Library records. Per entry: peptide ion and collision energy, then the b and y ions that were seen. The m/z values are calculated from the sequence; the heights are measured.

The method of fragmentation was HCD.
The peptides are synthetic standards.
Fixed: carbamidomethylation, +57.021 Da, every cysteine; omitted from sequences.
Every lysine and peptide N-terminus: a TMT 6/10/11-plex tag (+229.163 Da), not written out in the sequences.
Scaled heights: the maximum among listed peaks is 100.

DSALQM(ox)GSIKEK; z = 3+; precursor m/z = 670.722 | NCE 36
345.197	82	b1
376.276	78	y1
431.792	38	y3 2+
432.229	33	b2
488.334	46	y4 2+
503.266	95	b3
505.318	55	y2
531.850	30	y5 2+
560.361	72	y6 2+
616.350	100	b4
633.878	14	y7 2+
697.908	13	y8 2+
744.409	76	b5
753.424	14	b10 2+
754.450	12	y9 2+
789.968	6	y10 2+
817.945	20	b11 2+
833.484	22	y11 2+
862.576	45	y3
948.466	5	b7
975.660	16	y4
1035.498	7	b8
1062.692	10	y5
1119.714	34	y6
1634.882	17	b11

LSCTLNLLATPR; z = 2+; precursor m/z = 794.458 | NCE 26
175.119	9	y1
272.172	34	y2
343.254	100	b1
373.219	15	y3
430.286	17	b2
444.257	20	y4
557.341	17	y5
590.317	8	b3
670.425	10	y6
691.365	9	b4
784.468	24	y7
804.449	15	b5
897.552	17	y8
918.492	22	b6
998.599	12	y9
1031.576	26	b7
1158.630	19	y10
1215.697	28	b9
1245.662	87	y11
1316.745	34	b10

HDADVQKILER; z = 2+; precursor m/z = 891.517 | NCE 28
175.119	59	y1
304.162	6	y2
367.229	40	b1
417.246	13	y3
482.256	82	b2
530.330	11	y4
553.293	11	b3
557.861	24	y7 2+
626.856	18	b7 2+
650.893	49	y9 2+
668.320	90	b4
683.398	17	b8 2+
708.406	9	y10 2+
739.940	19	b9 2+
767.389	10	b5
804.461	33	b10 2+
887.588	8	y5
895.447	11	b6
1015.646	19	y6
1114.715	100	y7
1229.741	13	y8
1252.705	12	b7
1300.779	84	y9
1365.789	9	b8
1415.806	55	y10
1478.873	6	b9
1607.916	34	b10

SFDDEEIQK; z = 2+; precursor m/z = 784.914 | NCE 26
317.202	29	b1
376.276	51	y1
464.271	16	b2
504.334	40	y2
579.298	100	b3
617.418	33	y3
694.325	95	b4
746.461	24	y4
823.367	22	b5
875.504	84	y5
952.410	45	b6
990.531	85	y6
1065.494	31	b7
1105.557	16	y7
1193.552	31	b8
1252.626	25	y8

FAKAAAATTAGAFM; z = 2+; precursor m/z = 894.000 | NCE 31
150.058	2	y1
297.127	14	y2
377.239	3	b1
448.276	2	b2
496.222	1	y5
545.345	16	b7 2+
595.869	22	b8 2+
597.270	1	y6
646.392	30	b9 2+
681.911	30	b10 2+
710.422	100	b11 2+
745.940	100	b12 2+
819.474	23	b13 2+
876.571	2	b4
947.608	3	b5
1018.645	4	b6
1089.682	4	b7
1190.730	3	b8
1291.777	2	b9
1362.815	1	b10
1419.836	2	b11
1490.873	2	b12

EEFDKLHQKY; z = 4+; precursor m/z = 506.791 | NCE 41
182.081	3	y1
359.213	11	b1
402.732	5	y4 2+
453.255	1	b7 3+
459.274	2	y5 2+
488.255	25	b2
495.942	3	b8 3+
539.339	38	y2
554.308	100	b5 2+
610.850	50	b6 2+
635.324	12	b3
667.398	32	y3
679.379	10	b7 2+
695.416	1	y7 2+
743.409	2	b8 2+
750.351	55	b4
804.457	10	y4
1107.609	1	b5
1220.693	1	b6

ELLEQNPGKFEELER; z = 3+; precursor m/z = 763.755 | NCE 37
175.119	100	y1
304.162	9	y2
359.213	80	b1
417.246	34	y3
472.297	78	b2
546.288	31	y4
585.381	74	b3
590.332	6	y7 2+
618.843	5	y8 2+
667.369	92	y9 2+
675.331	11	y5
714.424	80	b4
724.391	18	y10 2+
734.432	25	b9 2+
788.420	29	y11 2+
807.966	9	b10 2+
822.399	23	y6
842.482	48	b5
852.941	20	y12 2+
872.488	20	b11 2+
909.483	25	y13 2+
937.009	29	b12 2+
956.525	49	b6
966.025	31	y14 2+
993.551	8	b13 2+
1053.578	2	b7
1058.072	42	b14 2+
1110.599	5	b8
1179.657	11	y7
1236.679	9	y8
1333.731	28	y9
1447.774	8	y10
1575.833	3	y11
1704.875	3	y12

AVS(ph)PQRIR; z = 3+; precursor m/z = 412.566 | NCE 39
175.119	100	y1
222.656	6	y3 2+
286.685	5	y4 2+
288.203	35	y2
301.207	89	b1
335.211	93	y5 2+
400.276	42	b2
444.304	4	y3
572.363	5	y4
669.415	4	y5

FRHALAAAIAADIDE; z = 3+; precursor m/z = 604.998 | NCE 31
148.060	11	y1
263.087	25	y2
376.171	1	y3
463.282	2	b6 2+
498.801	4	b7 2+
534.319	28	b8 2+
590.861	34	b9 2+
626.380	30	b10 2+
661.898	11	b11 2+
719.412	100	b12 2+
775.954	4	b13 2+
833.467	8	b14 2+

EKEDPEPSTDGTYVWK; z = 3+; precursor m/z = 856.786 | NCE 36
359.213	3	b1
376.276	13	y1
423.260	3	b3 2+
480.774	100	b4 2+
529.300	3	b5 2+
562.355	23	y2
593.821	16	b6 2+
642.348	2	b7 2+
661.423	10	y3
685.864	1	b8 2+
691.861	1	y10 2+
736.388	1	b9 2+
793.901	6	b10 2+
822.412	1	b11 2+
824.487	7	y4
872.936	5	b12 2+
925.534	1	y5
954.467	1	b13 2+
960.540	11	b4
982.556	10	y6
1097.583	3	y7
1186.636	7	b6
1382.715	5	y10
1608.811	5	y12

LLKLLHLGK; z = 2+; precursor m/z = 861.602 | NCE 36
343.254	56	b1
376.276	50	y1
433.297	98	y2
456.338	25	b2
463.844	4	b4 2+
520.386	16	b5 2+
546.381	86	y3
588.915	43	b6 2+
633.937	15	y7 2+
645.457	13	b7 2+
673.968	12	b8 2+
683.440	100	y4
690.479	42	y8 2+
796.524	49	y5
813.596	81	b3
909.608	44	y6
926.680	79	b4
1039.764	91	b5
1176.823	73	b6
1266.866	21	y7
1289.907	36	b7
1346.929	11	b8
1379.950	26	y8

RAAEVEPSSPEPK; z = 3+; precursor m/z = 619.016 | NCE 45
193.639	2	b1 2+
237.168	7	y2 2+
264.676	2	b3 2+
329.198	34	b4 2+
376.276	24	y1
378.732	7	b5 2+
386.271	6	b1
443.253	22	b6 2+
457.308	1	b2
473.328	100	y2
491.780	12	b7 2+
528.346	3	b3
535.296	3	b8 2+
602.371	5	y3
657.388	23	b4
699.424	12	y4
756.457	7	b5
786.456	3	y5
873.488	2	y6
885.499	16	b6
970.541	1	y7
1069.584	1	b8

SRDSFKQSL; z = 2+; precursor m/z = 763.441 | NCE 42
132.102	7	y1
317.202	29	b1
473.303	70	b2
588.330	100	b3
590.348	60	b6 2+
605.343	13	y8 2+
654.377	62	b7 2+
697.893	61	b8 2+
704.450	43	y4
822.431	54	b5
938.551	63	y6
1053.578	30	y7